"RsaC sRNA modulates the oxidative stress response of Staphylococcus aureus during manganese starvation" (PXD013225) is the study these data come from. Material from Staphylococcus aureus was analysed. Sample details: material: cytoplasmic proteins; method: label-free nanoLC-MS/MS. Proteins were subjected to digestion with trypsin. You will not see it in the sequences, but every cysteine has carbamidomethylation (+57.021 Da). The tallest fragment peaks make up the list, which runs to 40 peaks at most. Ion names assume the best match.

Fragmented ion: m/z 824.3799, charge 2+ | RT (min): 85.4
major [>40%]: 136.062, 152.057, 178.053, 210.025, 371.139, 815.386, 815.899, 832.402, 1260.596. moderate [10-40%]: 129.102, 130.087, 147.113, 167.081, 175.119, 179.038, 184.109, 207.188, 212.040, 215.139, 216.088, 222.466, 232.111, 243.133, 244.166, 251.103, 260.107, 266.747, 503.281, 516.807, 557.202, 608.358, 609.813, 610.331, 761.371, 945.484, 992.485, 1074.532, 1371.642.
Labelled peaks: 129.102 -> y1-H2O; 130.087 -> y1-NH3; 147.113 -> y1; 215.139 -> internal EI-CO; 232.111 -> a2; 243.133 -> internal EI; 260.107 -> b2; 371.139 -> b3-NH3; 503.281 -> y4; 557.202 -> b5-NH3; 761.371 -> y6; 815.386 -> precursor-H2O^2+; 832.402 -> y7; 945.484 -> y8; 1074.532 -> y9; 1260.596 -> y11; 1371.642 -> y12-NH3
Peptide matches:
- QMQGEEIAEEDLQK (0.99)
PTMs: none
Formula: C67H110N18O28S
Calculated monoisotopic mass: 1646.7458 Da
Mass error: -0.3 ppm
Backbone bonds with an ion: 8 of 13
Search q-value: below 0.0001
Species: Staphylococcus aureus
Measured neutral mass: 1646.745 Da
Order not fixed by the main ion series: Q1-M2, G4-E5, D11-Q13